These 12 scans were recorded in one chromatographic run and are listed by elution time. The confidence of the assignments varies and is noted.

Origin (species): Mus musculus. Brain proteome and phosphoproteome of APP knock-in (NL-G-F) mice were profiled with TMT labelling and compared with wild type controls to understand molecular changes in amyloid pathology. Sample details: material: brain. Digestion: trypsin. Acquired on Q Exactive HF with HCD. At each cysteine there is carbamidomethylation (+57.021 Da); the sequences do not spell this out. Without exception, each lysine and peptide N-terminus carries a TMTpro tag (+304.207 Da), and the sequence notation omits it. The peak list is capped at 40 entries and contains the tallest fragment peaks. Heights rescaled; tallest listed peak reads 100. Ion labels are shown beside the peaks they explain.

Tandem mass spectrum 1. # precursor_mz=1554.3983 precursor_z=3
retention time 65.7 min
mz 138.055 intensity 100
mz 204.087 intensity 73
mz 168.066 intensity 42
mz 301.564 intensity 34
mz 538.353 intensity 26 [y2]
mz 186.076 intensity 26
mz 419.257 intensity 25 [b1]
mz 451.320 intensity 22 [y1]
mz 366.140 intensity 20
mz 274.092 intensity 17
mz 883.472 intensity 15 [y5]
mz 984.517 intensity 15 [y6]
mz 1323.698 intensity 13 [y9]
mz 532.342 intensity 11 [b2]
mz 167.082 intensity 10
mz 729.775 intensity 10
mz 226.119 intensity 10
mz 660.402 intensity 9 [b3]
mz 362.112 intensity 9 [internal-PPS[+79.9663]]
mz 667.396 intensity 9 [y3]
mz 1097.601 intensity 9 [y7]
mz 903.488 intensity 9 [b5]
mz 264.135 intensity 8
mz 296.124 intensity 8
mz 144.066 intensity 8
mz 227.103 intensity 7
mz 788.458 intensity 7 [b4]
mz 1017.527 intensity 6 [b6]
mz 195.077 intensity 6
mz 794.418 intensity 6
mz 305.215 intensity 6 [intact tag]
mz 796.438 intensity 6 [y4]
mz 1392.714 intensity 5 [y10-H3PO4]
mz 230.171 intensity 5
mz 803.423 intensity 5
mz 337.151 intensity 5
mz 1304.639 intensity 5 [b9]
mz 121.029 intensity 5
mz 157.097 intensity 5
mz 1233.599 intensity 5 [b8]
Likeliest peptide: NIQQDNSEAGTQPQVQTDGQQTSQSPPS[+79.9663]PELTSEESK isolated at M+2
Estimated confidence: 0.75
Next best: NIQQDNSEAGTQPQVQTDGQQTSQS[+79.9663]PPSPELTSEESK isolated at M+2, 0.05
The fragments leave the site open.

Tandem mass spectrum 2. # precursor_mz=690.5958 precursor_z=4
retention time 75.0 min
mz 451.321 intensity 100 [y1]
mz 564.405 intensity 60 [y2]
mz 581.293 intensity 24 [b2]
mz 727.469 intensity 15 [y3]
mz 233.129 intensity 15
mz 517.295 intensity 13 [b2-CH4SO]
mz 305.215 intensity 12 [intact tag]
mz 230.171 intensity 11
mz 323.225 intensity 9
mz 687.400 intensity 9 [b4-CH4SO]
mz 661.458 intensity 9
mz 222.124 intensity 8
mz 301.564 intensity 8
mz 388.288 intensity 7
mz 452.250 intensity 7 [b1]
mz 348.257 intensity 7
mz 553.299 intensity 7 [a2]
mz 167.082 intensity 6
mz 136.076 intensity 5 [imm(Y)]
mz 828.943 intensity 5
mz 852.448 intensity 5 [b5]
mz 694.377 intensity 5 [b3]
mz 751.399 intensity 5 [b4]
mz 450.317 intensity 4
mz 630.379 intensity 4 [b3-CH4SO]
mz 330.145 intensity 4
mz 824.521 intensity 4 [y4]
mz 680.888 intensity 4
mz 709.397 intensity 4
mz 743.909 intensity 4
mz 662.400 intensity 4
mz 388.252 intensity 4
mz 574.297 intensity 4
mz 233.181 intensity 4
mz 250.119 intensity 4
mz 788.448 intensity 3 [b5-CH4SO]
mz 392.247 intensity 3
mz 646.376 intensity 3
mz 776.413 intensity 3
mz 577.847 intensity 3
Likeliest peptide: M[+15.9949]ELGTPLRHS[+79.9663]GSTS[+79.9663]PYLK isolated at M+1
Estimated confidence: 0.25
Next best: M[+15.9949]ELGTPLRHSGS[+79.9663]TS[+79.9663]PYLK isolated at M+1, 0.25; M[+15.9949]ELGTPLRHSGST[+79.9663]S[+79.9663]PYLK isolated at M+1, 0.20; M[+15.9949]ELGTPLRHS[+79.9663]GS[+79.9663]TSPYLK isolated at M+1, 0.10
The fragments leave the site open.

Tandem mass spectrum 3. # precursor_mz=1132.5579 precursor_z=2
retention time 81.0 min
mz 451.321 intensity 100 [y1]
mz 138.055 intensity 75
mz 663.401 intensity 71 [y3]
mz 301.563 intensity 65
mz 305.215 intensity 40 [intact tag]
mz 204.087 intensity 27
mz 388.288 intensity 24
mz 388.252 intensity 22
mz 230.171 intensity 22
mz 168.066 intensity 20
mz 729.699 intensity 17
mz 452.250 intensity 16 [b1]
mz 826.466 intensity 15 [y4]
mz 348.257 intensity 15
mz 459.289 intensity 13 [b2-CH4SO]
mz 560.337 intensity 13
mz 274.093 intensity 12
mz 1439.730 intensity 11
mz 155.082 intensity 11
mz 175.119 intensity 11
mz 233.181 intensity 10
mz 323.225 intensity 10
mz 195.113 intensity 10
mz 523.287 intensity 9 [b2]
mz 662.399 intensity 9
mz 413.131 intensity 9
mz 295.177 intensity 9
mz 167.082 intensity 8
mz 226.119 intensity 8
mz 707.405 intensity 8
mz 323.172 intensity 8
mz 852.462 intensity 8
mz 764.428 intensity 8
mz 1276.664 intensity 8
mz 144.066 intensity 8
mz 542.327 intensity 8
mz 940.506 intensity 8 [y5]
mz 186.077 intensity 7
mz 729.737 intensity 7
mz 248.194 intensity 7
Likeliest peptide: M[+15.9949]AT[+79.9663]FGSAGSINYPDK isolated at M+1
Estimated confidence: 0.35
Next best: M[+15.9949]ATFGS[+79.9663]AGSINYPDK isolated at M+1, 0.30; M[+15.9949]ATFGSAGS[+79.9663]INYPDK isolated at M+1, 0.20
The fragments leave the site open.
Species: Mus musculus

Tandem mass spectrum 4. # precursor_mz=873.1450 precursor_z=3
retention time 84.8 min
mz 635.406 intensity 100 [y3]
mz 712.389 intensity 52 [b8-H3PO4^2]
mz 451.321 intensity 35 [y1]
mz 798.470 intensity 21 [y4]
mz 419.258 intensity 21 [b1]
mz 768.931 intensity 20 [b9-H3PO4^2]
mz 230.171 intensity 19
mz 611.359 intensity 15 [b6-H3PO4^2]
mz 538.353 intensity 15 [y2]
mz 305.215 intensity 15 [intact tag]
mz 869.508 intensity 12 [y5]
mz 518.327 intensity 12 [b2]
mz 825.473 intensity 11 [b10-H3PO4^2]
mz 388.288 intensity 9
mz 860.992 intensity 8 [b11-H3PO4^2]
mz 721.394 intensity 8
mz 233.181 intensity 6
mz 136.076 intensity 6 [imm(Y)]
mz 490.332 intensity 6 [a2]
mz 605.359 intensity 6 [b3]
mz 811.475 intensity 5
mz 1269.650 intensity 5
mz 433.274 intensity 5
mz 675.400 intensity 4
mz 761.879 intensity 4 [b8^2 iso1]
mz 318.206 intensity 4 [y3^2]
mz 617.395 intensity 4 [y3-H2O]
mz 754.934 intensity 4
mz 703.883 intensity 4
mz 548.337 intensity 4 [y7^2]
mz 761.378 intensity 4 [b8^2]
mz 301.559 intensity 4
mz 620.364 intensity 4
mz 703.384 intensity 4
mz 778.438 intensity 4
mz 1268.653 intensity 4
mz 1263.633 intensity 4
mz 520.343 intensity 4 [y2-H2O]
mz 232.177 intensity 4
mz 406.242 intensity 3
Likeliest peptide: NVSKS[+79.9663]DSDLIAYPSK isolated at M+1
Estimated confidence: 0.60
Next best: NVSKSDS[+79.9663]DLIAYPSK isolated at M+1, 0.35
The fragments leave the site open.
Species: Mus musculus

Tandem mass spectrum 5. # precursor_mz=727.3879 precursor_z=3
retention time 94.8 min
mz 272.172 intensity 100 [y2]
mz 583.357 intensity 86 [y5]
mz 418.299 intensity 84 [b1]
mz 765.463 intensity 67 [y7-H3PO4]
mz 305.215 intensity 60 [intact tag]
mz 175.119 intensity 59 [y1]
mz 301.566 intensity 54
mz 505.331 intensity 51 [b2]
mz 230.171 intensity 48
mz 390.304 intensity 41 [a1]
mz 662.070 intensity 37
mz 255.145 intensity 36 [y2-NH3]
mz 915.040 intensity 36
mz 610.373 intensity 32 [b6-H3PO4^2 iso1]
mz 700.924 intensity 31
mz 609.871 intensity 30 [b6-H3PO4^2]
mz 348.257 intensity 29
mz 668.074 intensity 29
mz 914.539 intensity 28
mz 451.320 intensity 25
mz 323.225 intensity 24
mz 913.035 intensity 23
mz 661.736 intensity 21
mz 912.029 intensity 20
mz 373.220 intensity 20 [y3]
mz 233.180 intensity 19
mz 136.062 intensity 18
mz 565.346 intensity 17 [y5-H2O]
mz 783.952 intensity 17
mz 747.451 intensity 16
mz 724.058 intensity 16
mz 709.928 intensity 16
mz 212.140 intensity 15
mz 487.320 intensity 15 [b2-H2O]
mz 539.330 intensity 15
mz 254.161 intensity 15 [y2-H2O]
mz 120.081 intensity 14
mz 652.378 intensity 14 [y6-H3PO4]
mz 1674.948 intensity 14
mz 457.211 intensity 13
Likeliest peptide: LSPKS[+79.9663]DIS[+79.9663]PLTPR isolated at M+1
Estimated confidence: 0.85
Next best: LS[+79.9663]PKSDIS[+79.9663]PLTPR isolated at M+1, 0.10
The fragments leave the site open.
Modifications: phosphorylation on S5 and phosphorylation on S8
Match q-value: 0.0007
Species: Mus musculus
Order not shown by the fragments: P3-S8, P9-L10

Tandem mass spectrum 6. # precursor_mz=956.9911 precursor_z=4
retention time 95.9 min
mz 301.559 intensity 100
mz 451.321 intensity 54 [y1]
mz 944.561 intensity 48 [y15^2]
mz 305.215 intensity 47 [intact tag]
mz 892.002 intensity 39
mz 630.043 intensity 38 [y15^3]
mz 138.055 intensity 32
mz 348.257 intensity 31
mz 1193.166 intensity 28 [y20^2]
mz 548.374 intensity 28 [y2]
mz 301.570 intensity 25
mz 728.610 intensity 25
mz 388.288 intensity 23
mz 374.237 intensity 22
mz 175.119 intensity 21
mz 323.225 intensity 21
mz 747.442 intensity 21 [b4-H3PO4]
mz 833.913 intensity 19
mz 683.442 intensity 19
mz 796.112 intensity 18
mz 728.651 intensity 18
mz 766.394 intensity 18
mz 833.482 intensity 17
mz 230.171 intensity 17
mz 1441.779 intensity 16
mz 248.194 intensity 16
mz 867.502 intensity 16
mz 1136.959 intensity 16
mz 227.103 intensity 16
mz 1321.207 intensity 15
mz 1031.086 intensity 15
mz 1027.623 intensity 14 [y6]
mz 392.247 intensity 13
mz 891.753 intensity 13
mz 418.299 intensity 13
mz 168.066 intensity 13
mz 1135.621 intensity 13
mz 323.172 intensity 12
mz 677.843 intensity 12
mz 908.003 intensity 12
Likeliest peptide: S[+79.9663]M[+15.9949]IILQDS[+79.9663]APEVGDVPRPAPAATPPERPK isolated at M+1
Estimated confidence: 0.55

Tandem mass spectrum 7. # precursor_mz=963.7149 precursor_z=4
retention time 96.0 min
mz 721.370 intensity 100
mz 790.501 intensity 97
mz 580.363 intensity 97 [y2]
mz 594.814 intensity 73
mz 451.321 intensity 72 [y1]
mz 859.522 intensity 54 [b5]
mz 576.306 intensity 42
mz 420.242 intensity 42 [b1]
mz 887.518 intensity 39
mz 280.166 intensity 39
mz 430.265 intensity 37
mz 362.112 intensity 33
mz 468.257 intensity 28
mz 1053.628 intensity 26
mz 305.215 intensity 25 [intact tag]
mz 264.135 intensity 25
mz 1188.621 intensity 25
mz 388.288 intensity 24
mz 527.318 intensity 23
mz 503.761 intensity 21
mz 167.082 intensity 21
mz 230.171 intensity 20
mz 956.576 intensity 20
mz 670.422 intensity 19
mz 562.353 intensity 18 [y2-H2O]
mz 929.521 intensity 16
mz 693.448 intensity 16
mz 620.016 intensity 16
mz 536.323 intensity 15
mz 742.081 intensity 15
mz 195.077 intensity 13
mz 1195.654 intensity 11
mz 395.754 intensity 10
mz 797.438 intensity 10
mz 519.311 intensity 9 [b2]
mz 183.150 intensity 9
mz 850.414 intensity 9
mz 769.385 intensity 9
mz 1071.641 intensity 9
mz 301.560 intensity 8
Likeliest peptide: DVVLQWGEMPTS[+79.9663]VAYIRSNQT[+79.9663]MGWGEK isolated at M+1
Estimated confidence: 0.10
Next best: DVVLQWGEMPTSVAYIRS[+79.9663]NQT[+79.9663]MGWGEK isolated at M+1, 0.10; DVVLQWGEMPTS[+79.9663]VAYIRS[+79.9663]NQTMGWGEK isolated at M+1, 0.05; DVVLQWGEMPT[+79.9663]SVAYIRSNQT[+79.9663]MGWGEK isolated at M+1, 0.05
The fragments leave the site open.

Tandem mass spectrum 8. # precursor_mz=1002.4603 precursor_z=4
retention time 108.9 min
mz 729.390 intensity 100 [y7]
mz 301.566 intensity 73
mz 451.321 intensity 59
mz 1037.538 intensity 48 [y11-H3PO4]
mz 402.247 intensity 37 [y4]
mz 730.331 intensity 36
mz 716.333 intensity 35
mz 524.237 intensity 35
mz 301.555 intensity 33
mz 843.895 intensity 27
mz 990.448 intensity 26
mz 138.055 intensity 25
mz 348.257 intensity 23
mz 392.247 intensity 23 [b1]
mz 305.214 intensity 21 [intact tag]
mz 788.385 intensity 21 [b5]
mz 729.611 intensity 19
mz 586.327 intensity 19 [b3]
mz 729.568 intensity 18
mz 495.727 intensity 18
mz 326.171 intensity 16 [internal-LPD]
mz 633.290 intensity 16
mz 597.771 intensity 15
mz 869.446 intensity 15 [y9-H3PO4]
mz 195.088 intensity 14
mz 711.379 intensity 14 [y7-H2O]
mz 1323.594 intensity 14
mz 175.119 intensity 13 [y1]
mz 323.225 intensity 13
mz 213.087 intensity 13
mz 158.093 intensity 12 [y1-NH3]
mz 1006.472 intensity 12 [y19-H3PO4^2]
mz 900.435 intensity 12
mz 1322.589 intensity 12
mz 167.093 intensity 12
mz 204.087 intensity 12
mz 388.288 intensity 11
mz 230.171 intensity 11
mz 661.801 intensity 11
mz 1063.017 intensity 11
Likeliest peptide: SGHSDSNGFAGHINLPDLVQQSHS[+79.9663]PAGT[+79.9663]PTEGLGR isolated at M+2
Estimated confidence: 0.65
Next best: SGHSDSNGFAGHINLPDLVQQS[+79.9663]HSPAGT[+79.9663]PTEGLGR isolated at M+2, 0.10; SGHSDS[+79.9663]NGFAGHINLPDLVQQSHSPAGT[+79.9663]PTEGLGR isolated at M+2, 0.10
The fragments leave the site open.
Species: Mus musculus

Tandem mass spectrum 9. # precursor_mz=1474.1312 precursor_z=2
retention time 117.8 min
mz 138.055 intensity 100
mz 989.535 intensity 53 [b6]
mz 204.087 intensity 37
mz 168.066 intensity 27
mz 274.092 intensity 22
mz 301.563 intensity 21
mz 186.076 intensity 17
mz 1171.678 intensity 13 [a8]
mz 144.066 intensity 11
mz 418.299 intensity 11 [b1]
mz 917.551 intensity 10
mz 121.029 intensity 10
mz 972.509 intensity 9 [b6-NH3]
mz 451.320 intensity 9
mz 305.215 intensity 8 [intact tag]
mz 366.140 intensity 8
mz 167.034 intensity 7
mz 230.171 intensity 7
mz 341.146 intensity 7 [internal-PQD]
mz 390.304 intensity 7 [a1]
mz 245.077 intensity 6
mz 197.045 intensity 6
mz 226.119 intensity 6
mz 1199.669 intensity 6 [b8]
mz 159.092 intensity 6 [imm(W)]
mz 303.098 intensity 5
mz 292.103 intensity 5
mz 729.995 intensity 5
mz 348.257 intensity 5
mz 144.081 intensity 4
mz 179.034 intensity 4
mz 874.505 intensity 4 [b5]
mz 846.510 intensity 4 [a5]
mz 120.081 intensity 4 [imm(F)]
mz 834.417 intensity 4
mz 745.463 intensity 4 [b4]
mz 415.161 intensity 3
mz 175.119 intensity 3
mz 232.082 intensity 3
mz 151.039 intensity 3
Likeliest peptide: LGNREDPLPQDS[+79.9663]FEGVDEDEWD isolated at M+1
Estimated confidence: 0.30
Next best: LGNREDPLPQ[+0.9840]DS[+79.9663]FEGVDEDEWD, 0.30
The 1 Da shift has two readings: isotope or deamidation.

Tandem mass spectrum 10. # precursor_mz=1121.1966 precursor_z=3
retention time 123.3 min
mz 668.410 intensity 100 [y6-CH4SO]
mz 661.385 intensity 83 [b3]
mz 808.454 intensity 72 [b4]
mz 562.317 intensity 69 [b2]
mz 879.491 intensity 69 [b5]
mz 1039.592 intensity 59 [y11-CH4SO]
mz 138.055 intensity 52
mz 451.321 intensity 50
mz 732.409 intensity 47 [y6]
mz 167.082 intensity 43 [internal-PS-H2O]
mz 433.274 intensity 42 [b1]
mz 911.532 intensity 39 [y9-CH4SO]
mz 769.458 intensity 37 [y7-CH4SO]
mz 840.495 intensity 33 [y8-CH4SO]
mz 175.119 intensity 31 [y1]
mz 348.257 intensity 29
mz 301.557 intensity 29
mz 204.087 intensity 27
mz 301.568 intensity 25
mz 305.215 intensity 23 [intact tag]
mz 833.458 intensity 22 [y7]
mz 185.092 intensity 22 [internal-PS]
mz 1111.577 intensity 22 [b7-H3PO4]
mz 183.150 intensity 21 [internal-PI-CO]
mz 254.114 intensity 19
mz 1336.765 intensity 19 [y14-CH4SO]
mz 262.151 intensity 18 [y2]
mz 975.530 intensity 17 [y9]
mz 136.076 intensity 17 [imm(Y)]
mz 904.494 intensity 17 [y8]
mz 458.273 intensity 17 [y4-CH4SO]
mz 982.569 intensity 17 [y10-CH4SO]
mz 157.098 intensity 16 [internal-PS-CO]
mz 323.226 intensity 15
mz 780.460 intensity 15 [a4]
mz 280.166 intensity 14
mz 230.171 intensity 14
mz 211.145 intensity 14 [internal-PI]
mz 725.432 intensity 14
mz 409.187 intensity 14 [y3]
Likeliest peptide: QEVFAYS[+79.9663]PS[+79.9663]PSSESPSLGAAATPIIM[+15.9949]SR isolated at M+1
Estimated confidence: 0.35
Next best: QEVFAYS[+79.9663]PSPSSES[+79.9663]PSLGAAATPIIM[+15.9949]SR isolated at M+1, 0.20; QEVFAYS[+79.9663]PSPSSESPS[+79.9663]LGAAATPIIM[+15.9949]SR isolated at M+1, 0.10; QEVFAYS[+79.9663]PSPSS[+79.9663]ESPSLGAAATPIIM[+15.9949]SR isolated at M+1, 0.05
The fragments leave the site open.

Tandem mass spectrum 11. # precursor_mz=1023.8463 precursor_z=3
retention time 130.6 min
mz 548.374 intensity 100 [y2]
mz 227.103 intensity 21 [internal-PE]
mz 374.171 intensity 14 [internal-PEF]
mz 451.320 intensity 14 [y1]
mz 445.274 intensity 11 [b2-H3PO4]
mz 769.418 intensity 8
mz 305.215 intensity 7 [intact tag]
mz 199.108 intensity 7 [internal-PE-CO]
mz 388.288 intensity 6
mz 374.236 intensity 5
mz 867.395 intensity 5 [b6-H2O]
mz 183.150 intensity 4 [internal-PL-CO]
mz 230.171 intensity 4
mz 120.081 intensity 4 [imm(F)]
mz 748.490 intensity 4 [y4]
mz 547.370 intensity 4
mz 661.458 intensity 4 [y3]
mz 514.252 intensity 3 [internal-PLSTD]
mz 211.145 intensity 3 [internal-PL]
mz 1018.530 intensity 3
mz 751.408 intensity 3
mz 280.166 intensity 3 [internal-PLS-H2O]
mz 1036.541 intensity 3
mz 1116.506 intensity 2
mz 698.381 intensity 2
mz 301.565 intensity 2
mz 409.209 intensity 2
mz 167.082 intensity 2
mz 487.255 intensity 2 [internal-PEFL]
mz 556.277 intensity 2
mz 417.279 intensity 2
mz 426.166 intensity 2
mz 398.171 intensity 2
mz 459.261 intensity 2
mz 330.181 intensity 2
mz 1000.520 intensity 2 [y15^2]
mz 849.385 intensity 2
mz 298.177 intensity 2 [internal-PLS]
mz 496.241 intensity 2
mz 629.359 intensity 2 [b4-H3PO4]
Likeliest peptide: S[+79.9663]APSSAPST[+79.9663]PLSTDAPEFLSIPK isolated at M+1
Estimated confidence: 0.30
Next best: S[+79.9663]APSS[+79.9663]APSTPLSTDAPEFLSIPK isolated at M+1, 0.20; S[+79.9663]APSSAPSTPLS[+79.9663]TDAPEFLSIPK isolated at M+1, 0.05; SAPS[+79.9663]SAPST[+79.9663]PLSTDAPEFLSIPK isolated at M+1, 0.05
The fragments leave the site open.

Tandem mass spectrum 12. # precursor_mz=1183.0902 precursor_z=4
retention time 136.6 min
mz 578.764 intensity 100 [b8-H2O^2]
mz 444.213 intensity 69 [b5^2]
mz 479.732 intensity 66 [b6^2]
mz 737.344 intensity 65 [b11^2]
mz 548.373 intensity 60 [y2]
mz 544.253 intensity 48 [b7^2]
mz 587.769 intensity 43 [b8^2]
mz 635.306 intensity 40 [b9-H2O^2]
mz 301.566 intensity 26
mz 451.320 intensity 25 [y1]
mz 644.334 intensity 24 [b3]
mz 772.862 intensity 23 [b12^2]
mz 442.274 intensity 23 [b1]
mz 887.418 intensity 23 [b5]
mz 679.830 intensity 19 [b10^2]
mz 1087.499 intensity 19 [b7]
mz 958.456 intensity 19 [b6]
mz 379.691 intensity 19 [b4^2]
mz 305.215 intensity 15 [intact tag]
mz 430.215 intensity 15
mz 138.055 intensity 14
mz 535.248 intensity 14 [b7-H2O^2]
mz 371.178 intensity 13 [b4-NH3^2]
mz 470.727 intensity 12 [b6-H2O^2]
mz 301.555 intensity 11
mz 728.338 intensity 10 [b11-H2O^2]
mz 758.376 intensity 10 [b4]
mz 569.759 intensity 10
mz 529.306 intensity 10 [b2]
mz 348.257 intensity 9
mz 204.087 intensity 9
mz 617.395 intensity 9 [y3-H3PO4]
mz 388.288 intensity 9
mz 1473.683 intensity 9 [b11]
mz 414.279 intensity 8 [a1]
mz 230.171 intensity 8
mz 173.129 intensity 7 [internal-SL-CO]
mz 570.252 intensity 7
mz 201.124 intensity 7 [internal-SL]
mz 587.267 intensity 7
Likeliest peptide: HSDNEAESLADALSSTTNILTSDLFEEEKQES[+79.9663]PK isolated at M+1
Estimated confidence: 0.75